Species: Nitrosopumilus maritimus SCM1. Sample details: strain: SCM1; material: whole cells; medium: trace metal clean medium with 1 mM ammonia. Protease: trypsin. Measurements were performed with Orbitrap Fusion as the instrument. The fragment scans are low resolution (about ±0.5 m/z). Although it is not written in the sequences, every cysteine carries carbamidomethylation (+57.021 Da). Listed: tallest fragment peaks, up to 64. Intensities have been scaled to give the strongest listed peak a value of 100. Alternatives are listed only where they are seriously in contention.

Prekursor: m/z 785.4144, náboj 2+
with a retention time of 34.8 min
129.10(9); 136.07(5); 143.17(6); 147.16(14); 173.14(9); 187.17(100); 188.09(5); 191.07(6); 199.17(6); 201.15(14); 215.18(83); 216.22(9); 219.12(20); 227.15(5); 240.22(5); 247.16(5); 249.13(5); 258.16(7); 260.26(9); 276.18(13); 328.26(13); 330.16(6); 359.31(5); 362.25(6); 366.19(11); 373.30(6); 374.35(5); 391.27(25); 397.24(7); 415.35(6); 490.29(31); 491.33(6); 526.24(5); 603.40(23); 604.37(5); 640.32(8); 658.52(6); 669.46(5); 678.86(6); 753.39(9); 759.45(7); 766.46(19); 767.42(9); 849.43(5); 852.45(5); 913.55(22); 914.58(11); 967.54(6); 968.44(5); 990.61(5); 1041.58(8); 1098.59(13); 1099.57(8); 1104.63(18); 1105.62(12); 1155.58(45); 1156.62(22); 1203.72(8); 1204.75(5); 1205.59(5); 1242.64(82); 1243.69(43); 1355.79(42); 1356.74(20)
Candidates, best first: {"TLLSGGQFYIVDEK": "99%"}
Modifications: none
Monoisotopic mass: 1568.8086 Da
Error: +3.6 ppm
Cleavages seen: 12 of 13
Source protein: DUF4352 domain-containing protein (Nmar_0789, A9A5H4)
Residues: 83-96
Taxon: Nitrosopumilus maritimus
Observed mass: 1568.814 Da
Identified fragments: y_1-H2O at 129.10; imm Y at 136.07; y_1 at 147.16; a_2 at 187.17; b_2 at 215.18; y_2-H2O at 258.16; y_2 at 276.18; b_3 at 328.26; y_3-H2O at 373.30; y_3 at 391.27; b_4-H2O at 397.24; b_4 at 415.35; y_4 at 490.29; y_4 13C at 491.33; y_5 at 603.40; y_5 13C at 604.37; b_7-NH3 at 640.32; y_12-H2O^2 at 669.46; y_6 at 766.46; y_6 13C at 767.42; y_7 at 913.55; y_7 13C at 914.58; b_9 at 967.54; y_8 at 1041.58; y_9 at 1098.59; y_9 13C at 1099.57; y_10 at 1155.58; y_10 13C at 1156.62; y_11 at 1242.64; y_11 13C at 1243.69; y_12 at 1355.79; y_12 13C at 1356.74